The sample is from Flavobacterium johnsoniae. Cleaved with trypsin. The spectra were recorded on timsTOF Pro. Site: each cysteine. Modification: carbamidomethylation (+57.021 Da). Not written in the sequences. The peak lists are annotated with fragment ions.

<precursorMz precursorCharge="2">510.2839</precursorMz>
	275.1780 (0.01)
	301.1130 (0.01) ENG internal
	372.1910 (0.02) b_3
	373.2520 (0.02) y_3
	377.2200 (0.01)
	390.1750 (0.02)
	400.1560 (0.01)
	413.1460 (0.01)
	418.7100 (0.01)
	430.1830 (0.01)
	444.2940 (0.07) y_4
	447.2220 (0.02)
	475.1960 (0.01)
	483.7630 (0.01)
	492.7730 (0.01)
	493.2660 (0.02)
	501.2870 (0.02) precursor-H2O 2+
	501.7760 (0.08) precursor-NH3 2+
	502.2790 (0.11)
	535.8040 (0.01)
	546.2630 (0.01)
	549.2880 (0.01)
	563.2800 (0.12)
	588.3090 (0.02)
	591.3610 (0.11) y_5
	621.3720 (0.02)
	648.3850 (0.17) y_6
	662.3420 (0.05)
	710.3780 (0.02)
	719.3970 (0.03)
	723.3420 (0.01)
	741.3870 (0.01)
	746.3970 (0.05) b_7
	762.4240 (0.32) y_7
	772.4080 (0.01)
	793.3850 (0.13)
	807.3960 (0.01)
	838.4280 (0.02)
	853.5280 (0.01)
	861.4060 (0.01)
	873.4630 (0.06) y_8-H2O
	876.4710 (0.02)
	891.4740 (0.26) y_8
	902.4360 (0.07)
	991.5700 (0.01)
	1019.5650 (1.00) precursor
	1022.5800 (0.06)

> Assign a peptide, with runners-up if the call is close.
KENGFAVVR [99%]